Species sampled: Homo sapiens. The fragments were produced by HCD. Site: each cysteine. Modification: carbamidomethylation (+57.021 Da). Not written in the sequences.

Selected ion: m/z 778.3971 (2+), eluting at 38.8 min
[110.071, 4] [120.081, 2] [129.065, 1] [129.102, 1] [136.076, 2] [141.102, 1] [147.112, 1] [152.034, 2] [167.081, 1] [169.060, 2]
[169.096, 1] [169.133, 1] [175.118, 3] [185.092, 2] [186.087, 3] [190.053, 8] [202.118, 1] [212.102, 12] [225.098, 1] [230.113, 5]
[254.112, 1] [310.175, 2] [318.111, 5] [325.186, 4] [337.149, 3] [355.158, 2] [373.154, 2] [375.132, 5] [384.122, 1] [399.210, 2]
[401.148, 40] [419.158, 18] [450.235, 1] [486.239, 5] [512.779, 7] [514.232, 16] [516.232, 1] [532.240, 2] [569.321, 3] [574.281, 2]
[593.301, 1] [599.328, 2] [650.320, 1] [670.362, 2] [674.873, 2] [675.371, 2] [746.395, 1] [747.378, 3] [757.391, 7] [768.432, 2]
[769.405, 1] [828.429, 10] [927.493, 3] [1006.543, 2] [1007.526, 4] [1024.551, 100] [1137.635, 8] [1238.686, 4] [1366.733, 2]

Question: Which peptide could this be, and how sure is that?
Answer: (+42.01)-M(+15.99)QTLPVASALSSHR
Probability correct: 99%

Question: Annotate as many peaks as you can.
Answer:
175.118	y1
399.210	y3
486.239	y4
599.328	y5
670.362	y6
757.391	y7
828.429	y8
927.493	y9
1024.551	y10
512.779	y10^2+
1137.635	y11
569.321	y11^2+
1238.686	y12
1366.733	y13
190.053	b1
318.111	b2
419.158	b3
532.240	b4
1006.543	y10-18
1007.526	y10-17
674.873	y13-18^2+
254.112	b2-64
355.158	b3-64
401.148	b3-18
514.232	b4-18
746.395	precursor-64^2+
202.118	internal-QT-28
212.102	internal-QT-18
225.098	internal-SH
230.113	internal-QT
110.071	imm(H)
675.371	y13-18^2+ isotope

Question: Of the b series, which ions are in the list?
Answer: b1, b2, b3 and b4.

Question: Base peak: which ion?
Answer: m/z 1024.551 is due to y10, that is, the last 10 residues (PVASALSSHR), charge 1+.